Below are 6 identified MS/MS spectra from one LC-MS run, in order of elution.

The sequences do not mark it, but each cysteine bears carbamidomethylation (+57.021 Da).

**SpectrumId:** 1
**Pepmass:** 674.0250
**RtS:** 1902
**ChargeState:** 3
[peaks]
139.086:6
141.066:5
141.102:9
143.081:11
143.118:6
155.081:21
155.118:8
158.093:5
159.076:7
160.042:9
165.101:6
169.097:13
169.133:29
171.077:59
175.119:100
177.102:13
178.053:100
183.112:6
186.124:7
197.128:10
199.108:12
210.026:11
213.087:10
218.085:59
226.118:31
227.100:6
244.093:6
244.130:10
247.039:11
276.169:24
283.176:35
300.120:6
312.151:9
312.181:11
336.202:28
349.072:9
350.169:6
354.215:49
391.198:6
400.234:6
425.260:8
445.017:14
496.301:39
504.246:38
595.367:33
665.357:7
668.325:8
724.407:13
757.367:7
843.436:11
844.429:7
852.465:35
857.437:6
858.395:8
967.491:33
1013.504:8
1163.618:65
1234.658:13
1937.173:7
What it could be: {"(+42.01)-AFKDPGKAPVDQEVAIHR": "95%"}
Modifications: acetylation on the N-terminus
Matched intensity: 44%
Cleavages seen: 11 of 17
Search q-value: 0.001
Source protein: Small ribosomal subunit protein uS10 (rps20, P23403)
Peak identities: y1-17 = 158.09, y1 = 175.12, internal PGK = 283.18, y2 = 312.18, internal PGKA = 354.22, internal FKD = 391.20, y3 = 425.26, y4 = 496.30, b4 = 504.25, y5 = 595.37, internal PVDQEV = 668.33, y6 = 724.41, y7 = 852.47, b8 = 857.44, y8 = 967.49, y10 = 1163.62, y11 = 1234.66

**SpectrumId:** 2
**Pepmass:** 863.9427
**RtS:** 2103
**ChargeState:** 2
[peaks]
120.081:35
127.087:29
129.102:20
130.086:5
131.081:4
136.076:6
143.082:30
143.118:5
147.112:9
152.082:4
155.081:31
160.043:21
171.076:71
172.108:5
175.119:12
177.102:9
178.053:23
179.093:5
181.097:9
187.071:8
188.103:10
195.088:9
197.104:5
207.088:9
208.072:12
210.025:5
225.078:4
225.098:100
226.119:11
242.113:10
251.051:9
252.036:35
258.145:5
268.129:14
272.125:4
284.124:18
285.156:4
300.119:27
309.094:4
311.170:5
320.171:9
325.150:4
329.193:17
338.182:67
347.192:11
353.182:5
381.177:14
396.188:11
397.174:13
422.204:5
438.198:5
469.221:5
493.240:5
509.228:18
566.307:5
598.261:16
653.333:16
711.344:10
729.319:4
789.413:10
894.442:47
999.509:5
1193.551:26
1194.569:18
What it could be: {"SHLMEIQVNGGTIAEK": "99%"}
Modifications: none
Matched intensity: 29%
Cleavages seen: 8 of 15
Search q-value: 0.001
Peak identities: y1-18 = 129.10, y1-17 = 130.09, y1 = 147.11, a2 = 197.10, b2-18 = 207.09, b2 = 225.10, y2-18 = 258.15, b3-18 = 320.17, b3 = 338.18, y3 = 347.19, b4 = 469.22, b5 = 598.26, b6 = 711.34, y8 = 789.41, y10-17 = 999.51

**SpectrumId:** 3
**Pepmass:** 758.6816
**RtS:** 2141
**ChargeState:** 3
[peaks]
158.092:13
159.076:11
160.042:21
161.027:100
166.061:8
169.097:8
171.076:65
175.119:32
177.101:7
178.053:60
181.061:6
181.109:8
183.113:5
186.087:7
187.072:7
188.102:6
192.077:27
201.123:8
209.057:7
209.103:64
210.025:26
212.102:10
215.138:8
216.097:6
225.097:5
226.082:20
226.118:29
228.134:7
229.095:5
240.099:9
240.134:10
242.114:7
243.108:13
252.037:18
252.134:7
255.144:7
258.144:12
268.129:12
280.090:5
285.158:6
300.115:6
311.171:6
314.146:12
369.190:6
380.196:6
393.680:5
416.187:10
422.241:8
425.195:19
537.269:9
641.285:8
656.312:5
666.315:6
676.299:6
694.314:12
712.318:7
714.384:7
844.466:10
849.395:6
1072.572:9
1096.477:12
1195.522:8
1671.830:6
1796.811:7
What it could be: {"AHSDLTSHMVVANNMEDFQK": "90%"}
Modifications: none
Matched intensity: 21%
Cleavages seen: 8 of 19
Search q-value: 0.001
Source protein: Bifunctional glutamate/proline--tRNA ligase (eprs1.L, A0A8J1KP01)
Peak identities: a2 = 181.11, b2 = 209.10, y2-17 = 258.14, internal VAN = 285.16, b8-18^2+ = 416.19, y3 = 422.24, b8^2+ = 425.20, y4 = 537.27, y5 = 666.32, b7-18 = 694.31, b7 = 712.32, b8 = 849.40, y9 = 1096.48, y10 = 1195.52

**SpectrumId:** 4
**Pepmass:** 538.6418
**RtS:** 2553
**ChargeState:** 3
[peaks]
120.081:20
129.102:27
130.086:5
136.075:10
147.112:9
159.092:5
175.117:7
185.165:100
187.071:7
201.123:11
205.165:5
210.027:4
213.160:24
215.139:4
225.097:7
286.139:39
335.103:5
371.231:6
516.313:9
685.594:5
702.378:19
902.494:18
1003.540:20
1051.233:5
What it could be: {"LVIGDITSLGEGPSKK": "90%"}
Modifications: none
Matched intensity: 79%
Cleavages seen: 6 of 15
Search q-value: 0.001
Peak identities: y1-18 = 129.10, y1-17 = 130.09, y1 = 147.11, a2 = 185.17, internal GE = 187.07, internal SL = 201.12, b2 = 213.16, internal IT = 215.14, internal IGD = 286.14, y5 = 516.31, y7 = 702.38, y9 = 902.49, y10 = 1003.54

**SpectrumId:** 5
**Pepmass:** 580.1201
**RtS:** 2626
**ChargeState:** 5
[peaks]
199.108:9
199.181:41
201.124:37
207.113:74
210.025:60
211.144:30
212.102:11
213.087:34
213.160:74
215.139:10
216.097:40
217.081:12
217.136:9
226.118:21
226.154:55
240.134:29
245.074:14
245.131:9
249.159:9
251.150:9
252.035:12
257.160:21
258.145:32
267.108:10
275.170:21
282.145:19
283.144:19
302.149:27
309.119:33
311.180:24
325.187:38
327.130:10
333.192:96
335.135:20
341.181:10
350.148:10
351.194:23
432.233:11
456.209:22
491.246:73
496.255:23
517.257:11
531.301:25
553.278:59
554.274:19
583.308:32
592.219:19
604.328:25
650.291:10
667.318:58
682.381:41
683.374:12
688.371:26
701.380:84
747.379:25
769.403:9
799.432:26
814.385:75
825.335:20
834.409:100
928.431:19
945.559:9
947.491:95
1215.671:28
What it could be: {"KPLPDHVSIVEPKDEIVPTTPISEQK": "90%"}
Modifications: none
Matched intensity: 20%
Cleavages seen: 7 of 25
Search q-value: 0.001
Peak identities: b2 = 226.15, y2-18 = 257.16, y2-17 = 258.15, y2 = 275.17, y6^2+ = 351.19, y4 = 491.25, y5 = 604.33, y6-18 = 683.37, b6 = 688.37, y6 = 701.38, b11 = 1215.67

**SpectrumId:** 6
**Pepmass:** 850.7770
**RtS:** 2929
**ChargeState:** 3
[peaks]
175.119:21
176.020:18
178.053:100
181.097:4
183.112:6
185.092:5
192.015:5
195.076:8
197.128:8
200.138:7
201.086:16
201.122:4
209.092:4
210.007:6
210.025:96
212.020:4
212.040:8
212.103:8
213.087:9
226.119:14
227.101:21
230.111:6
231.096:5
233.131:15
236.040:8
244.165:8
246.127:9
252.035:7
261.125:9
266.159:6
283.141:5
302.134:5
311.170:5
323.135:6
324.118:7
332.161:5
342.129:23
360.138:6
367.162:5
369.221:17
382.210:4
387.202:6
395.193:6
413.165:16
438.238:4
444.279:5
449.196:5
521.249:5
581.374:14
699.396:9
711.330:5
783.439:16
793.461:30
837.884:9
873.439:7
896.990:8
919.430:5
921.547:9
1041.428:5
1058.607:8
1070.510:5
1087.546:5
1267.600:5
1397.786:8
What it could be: {"ETEAVTQPEPAPEIHKPDIVPPR": "90%"}
Modifications: none
Matched intensity: 28%
Cleavages seen: 10 of 22
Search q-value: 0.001
Source protein: Y-box-binding protein 2-B (ybx2-b, P45441)
Peak identities: y1 = 175.12, b2-18 = 213.09, b2 = 231.10, internal TEA = 302.13, b3-18 = 342.13, b3 = 360.14, y3 = 369.22, internal PEPA = 395.19, b4-18 = 413.17, y5 = 581.37, y12^2+ = 699.40, y14^2+ = 783.44, y7 = 793.46, y8 = 921.55, y9 = 1058.61, y12 = 1397.79

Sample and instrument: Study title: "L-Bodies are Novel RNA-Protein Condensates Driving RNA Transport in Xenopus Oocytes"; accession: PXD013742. The material is from Xenopus laevis. The study isolates L-bodies, RNA-protein condensates involved in RNA localization in Xenopus oocytes, and characterizes their proteome. Cross-linked stage II oocyte lysate was separated by size-exclusion chromatography, and void-volume fraction pools were immunoprecipitated with antibodies against an hnRNP protein or Staufen, or with control IgG, for LC-MS/MS. Conditions of this sample: material: oocyte lysate, cross-linked, size-exclusion void-volume fractions; time: stage II oocyte; treatment: control IgG immunoprecipitation. Digestion: trypsin. MS instrument: Q Exactive.